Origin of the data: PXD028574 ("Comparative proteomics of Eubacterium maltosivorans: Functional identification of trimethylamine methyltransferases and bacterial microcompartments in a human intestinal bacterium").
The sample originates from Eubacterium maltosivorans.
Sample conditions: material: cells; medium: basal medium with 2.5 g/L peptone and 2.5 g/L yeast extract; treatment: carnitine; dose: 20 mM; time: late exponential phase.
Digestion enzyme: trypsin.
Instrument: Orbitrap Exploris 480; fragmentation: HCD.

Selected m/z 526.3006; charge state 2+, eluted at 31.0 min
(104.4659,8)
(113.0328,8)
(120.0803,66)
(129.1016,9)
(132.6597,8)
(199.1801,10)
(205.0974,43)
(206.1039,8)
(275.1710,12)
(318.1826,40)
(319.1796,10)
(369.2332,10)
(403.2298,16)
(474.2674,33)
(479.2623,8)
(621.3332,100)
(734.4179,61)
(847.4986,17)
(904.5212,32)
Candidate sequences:
* FGLIFAGAQK 0.99
Molecular formula: C51H78N12O12
Error: +0.4 ppm
Matched intensity: 86%
Backbone bonds with an ion: 7 of 9
Protein: Phosphoserine aminotransferase (serC, A0A4P9CB50)
Precursor neutral mass: 1050.587 Da
Peak annotations:
ion	m/z
imm(F)	120.0803
y1-18	129.1016
b2	205.0974
y2	275.1710
b3	318.1826
y4	403.2298
y5	474.2674
y6	621.3332
y7	734.4179
y8	847.4986
y9	904.5212